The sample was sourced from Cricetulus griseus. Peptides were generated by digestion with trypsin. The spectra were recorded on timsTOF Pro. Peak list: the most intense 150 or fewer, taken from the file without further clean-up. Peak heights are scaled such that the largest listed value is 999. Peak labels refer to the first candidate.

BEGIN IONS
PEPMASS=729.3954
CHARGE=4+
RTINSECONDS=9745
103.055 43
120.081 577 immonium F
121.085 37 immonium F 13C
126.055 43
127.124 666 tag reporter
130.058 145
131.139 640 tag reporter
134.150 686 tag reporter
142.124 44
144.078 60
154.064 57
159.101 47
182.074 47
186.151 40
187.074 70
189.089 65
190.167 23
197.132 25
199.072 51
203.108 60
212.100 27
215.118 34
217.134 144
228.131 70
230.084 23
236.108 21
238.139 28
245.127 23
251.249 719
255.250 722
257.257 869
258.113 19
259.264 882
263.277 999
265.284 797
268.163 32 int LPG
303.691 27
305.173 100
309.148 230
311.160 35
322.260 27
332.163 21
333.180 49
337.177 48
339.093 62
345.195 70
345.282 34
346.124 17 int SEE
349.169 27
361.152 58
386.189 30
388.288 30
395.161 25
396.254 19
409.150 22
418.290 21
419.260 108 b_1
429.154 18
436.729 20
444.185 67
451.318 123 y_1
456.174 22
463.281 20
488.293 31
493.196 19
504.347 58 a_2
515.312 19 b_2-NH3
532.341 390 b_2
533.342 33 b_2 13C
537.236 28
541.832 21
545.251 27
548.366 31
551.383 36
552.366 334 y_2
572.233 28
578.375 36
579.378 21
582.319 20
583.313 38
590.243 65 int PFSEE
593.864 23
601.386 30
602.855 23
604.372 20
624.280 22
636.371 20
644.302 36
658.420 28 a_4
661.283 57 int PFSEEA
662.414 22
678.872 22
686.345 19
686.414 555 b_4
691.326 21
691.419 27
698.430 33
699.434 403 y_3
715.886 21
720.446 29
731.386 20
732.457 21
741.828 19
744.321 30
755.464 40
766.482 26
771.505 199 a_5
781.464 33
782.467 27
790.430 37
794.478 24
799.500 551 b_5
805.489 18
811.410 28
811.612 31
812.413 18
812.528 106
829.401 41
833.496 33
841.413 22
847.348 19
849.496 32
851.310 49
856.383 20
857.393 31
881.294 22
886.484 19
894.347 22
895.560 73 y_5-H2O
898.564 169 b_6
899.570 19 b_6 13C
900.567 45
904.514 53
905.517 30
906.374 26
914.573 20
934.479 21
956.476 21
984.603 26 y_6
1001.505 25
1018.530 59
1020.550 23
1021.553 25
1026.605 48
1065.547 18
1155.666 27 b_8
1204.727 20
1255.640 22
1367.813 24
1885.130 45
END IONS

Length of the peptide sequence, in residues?
A total of 21 residues.

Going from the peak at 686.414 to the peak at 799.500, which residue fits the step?
The gap comes to 113.086. The residue that fits is leucine or isoleucine (L/I), residue mass 113.084.

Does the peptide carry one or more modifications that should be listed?
Yes. The peptide carries the following: a TMTpro tag on the N-terminus and a TMTpro tag on K21.

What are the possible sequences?
(+304.21)-NLPGLVQEGEPFSEEATLFTK(+304.21) 99%

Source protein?
Staphylococcal nuclease domain-containing protein (Snd1, A0A9J7JA06), residues 566 to 586; it is shared, with other genes numbering 1.

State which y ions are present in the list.
y1, y2, y3 and y6.

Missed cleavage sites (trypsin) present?
There are none.